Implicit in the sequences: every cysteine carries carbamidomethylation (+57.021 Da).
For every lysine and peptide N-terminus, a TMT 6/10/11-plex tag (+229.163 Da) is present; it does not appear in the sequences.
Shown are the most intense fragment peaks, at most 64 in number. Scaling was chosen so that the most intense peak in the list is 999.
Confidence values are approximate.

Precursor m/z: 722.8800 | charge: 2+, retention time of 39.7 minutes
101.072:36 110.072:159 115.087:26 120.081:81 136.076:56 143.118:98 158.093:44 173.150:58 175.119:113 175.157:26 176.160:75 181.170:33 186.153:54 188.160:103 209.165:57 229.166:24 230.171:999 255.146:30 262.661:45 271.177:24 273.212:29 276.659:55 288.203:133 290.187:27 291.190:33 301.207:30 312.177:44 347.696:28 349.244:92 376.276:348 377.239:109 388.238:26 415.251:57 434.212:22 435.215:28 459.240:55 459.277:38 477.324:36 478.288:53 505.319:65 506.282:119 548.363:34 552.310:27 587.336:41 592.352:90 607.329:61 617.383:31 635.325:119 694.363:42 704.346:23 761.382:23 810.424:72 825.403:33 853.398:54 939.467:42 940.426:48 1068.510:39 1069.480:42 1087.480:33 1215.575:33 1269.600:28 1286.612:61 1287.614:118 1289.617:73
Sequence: FEESMSEK
How sure: almost certain, 99%
PTMs: only the fixed ones; Error: +9.2 ppm; Bond coverage: 6 of 7; From protein: Golgi apparatus protein 1 (Glg1, Q61543); Protein's organism: Mus musculus; Measured neutral mass: 1443.745 Da; Order not fixed by the main ion series: S4-M5
Annotated peaks: intact tag (230.171); y1 (376.276); b3 (635.325); b2 (506.282); b1 (377.239); a1 (349.244); y3 (592.352); imm(F) (120.081); y5 (810.424); y2 (505.319); a3 (607.329); b5 (853.398); a2 (478.288); b6 (940.426); b7 (1069.480); y6 (939.467); y7 (1068.510); a5 (825.403); b4-H2O (704.346)

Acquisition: Sample source (organism): Mus musculus. Digestion protease: trypsin. For these measurements the instrument was Q Exactive HF.